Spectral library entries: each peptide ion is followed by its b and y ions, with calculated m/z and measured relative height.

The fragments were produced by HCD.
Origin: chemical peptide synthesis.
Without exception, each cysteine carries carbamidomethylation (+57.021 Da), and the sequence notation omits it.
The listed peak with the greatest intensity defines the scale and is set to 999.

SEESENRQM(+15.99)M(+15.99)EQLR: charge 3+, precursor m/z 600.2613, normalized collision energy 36
BEGIN PEAKS
175.119/218 (y1)
217.082/999 (b2)
288.203/54 (y2)
346.124/73 (b3)
416.262/164 (y3)
545.304/109 (y4)
562.271/73 (y8++)
619.292/182 (y9++)
683.814/109 (y10++)
692.340/73 (y5)
727.330/418 (y11++)
791.851/527 (y12++)
856.372/36 (y13++)
END PEAKS

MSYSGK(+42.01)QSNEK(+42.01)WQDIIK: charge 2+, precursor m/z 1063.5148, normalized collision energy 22
BEGIN PEAKS
147.113/110 (y1)
260.197/370 (y2)
373.281/290 (y3)
469.175/70 (b4)
488.308/609 (y4)
616.366/470 (y5)
696.302/420 (b6)
800.920/140 (y12++)
802.446/689 (y6)
824.361/340 (b7)
829.431/280 (y13++)
872.947/729 (y14++)
877.378/140 (b14++)
911.393/150 (b8)
954.479/889 (y15++)
972.551/430 (y7)
990.462/110 (b16++)
1101.594/290 (y8)
1154.478/250 (b10)
1215.637/270 (y9)
1302.669/999 (y10)
1324.584/300 (b11)
1430.727/599 (y11)
1510.663/300 (b12)
1657.854/270 (y13)
END PEAKS

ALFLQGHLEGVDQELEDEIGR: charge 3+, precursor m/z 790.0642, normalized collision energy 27
BEGIN PEAKS
175.119/40 (y1)
185.128/300 (b2)
232.140/280 (y2)
332.197/350 (b3)
345.224/170 (y3)
416.214/80 (y7++)
445.281/90 (b4)
474.267/220 (y4)
533.788/70 (b10++)
544.765/30 (y9++)
573.340/60 (b5)
583.322/120 (b11++)
589.294/569 (y5)
602.278/40 (y10++)
640.835/130 (b12++)
704.865/110 (b13++)
718.337/999 (y6)
767.420/80 (b7)
769.386/340 (b14++)
831.421/939 (y7)
869.916/60 (y15++)
880.504/100 (b8)
898.427/140 (y16++)
960.463/470 (y8)
962.456/150 (y17++)
1009.547/230 (b9)
1018.998/260 (y18++)
1066.568/230 (b10)
1088.522/130 (y9)
1092.532/470 (y19++)
1097.537/40 (b20++)
1165.636/470 (b11)
1203.549/300 (y10)
1280.663/210 (b12)
1359.639/70 (y12)
1408.722/60 (b13)
1488.681/40 (y13)
1537.765/80 (b14)
END PEAKS

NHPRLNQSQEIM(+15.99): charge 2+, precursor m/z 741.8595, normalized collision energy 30
BEGIN PEAKS
166.053/380 (y1)
252.109/759 (b2)
279.137/300 (y2)
474.244/60 (b8++)
538.273/160 (b9++)
602.794/999 (b10++)
618.347/30 (b5)
659.337/300 (b11++)
684.838/60 (y11++)
732.390/40 (b6)
860.449/120 (b7)
947.481/70 (b8)
1075.539/140 (b9)
1204.582/270 (b10)
1231.610/370 (y10)
1317.666/100 (b11)
END PEAKS